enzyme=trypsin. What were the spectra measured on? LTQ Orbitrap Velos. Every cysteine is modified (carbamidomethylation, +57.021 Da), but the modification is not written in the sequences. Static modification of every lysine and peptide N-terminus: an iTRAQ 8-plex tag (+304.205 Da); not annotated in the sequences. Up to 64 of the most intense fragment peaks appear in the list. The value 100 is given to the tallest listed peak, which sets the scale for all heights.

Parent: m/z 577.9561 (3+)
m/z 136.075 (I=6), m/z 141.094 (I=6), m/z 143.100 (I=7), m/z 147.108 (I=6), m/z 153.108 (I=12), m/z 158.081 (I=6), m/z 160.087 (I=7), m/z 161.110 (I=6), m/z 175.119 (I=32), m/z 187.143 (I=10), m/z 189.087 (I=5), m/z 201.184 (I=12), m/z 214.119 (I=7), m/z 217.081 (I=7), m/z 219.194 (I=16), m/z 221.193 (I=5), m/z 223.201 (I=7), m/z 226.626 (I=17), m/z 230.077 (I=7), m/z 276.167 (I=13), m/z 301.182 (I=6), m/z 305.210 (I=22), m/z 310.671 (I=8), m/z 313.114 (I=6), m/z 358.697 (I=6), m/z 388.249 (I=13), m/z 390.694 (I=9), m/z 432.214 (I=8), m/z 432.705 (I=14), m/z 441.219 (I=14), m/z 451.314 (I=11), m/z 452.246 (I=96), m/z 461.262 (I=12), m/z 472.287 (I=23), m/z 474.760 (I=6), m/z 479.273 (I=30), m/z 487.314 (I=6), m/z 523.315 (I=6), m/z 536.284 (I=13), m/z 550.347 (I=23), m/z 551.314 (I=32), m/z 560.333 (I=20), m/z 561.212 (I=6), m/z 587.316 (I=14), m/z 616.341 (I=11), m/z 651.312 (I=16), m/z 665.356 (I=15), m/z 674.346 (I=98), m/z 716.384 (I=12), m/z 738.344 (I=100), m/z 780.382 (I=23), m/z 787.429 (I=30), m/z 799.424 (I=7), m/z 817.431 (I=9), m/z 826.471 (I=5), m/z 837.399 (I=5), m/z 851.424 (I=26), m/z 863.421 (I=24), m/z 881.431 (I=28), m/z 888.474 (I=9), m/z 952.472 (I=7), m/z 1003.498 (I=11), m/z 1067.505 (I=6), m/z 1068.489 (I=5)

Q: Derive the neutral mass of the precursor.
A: Subtract 1.00728 from the m/z and multiply the result by 3: 1730.846 Da.

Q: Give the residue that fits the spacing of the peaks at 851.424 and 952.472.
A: The residue matching the gap of 101.048 is threonine (T), residue mass 101.048.

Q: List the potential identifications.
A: M[+15.9949]VNDTISDM[+15.9949]LTR
How sure: 0.99

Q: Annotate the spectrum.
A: {"y1+": 175.119, "internal-DT-CO": 189.087, "internal-VN": 214.119, "internal-DT": 217.081, "internal-ND": 230.077, "y2+": 276.167, "tag ion": 305.210, "b1+": 452.246, "y4-CH4SO+": 472.287, "b2-CH4SO+": 487.314, "a2+": 523.315, "y4+": 536.284, "b2+": 551.314, "y5-CH4SO+": 587.316, "y5+": 651.312, "b3+": 665.356, "y6-CH4SO+": 674.346, "b4-CH4SO+": 716.384, "y6+": 738.344, "b4+": 780.382, "y7-CH4SO+": 787.429, "b5-CH4SO+": 817.431, "y7+": 851.424, "b5-H2O+": 863.421, "b5+": 881.431, "y8-CH4SO+": 888.474, "y8+": 952.472, "y9-CH4SO+": 1003.498, "y9+": 1067.505}

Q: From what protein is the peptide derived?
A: Small ribosomal subunit protein uS8c (rps8, A0T0J2), residues 1 to 12.

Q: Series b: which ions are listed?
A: b1, b2, b3, b4 and b5.

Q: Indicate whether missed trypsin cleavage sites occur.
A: Missed cleavages: none.

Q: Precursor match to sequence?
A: The computed m/z is 577.9568; the error is therefore -1.2 ppm.